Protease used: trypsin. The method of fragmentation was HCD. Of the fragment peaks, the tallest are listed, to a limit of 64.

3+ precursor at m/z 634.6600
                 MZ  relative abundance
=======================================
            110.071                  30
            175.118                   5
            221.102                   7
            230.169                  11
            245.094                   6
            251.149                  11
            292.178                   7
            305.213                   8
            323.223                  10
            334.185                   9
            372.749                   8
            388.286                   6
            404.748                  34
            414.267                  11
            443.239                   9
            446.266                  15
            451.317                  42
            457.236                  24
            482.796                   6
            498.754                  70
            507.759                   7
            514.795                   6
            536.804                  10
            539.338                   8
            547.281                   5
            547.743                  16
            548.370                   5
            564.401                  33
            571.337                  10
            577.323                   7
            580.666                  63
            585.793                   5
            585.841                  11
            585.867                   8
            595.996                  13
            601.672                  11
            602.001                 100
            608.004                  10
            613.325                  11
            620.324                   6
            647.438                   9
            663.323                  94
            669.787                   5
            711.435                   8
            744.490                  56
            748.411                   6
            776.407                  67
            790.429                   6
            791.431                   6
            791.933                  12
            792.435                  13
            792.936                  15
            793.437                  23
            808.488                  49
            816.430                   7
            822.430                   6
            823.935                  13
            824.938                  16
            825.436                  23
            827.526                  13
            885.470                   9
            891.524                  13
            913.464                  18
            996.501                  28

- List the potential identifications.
  [+304.2071]-GEGDLHT[+79.9663]PM[+15.9949]LK[+304.2071]
Posterior probability: 0.99
Alternatives: n/a

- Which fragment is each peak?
  imm. H 110.071
int. PM[+15.9949] 245.094
int. LH 251.149
whole tag 305.213
y4-CH4SO 2+ 372.749
y4 2+ 404.748
y5-H3PO4 2+ 446.266
y1 451.317
b6 2+ 457.236
b7-H3PO4 2+ 498.754
y6-H3PO4 2+ 514.795
b8-H3PO4 2+ 547.281
b7 2+ 547.743
y2 564.401
y7-H3PO4 2+ 571.337
precursor-H3PO4 3+ 602.001
precursor-CH4SO 3+ 613.325
y7 2+ 620.324
y3-CH4SO 647.438
b4 663.323
b9 2+ 669.787
y3 711.435
y4-CH4SO 744.490
a5 748.411
b5 776.407
y4 808.488
a6 885.470
y5-H3PO4 891.524
b6 913.464
b7-H3PO4 996.501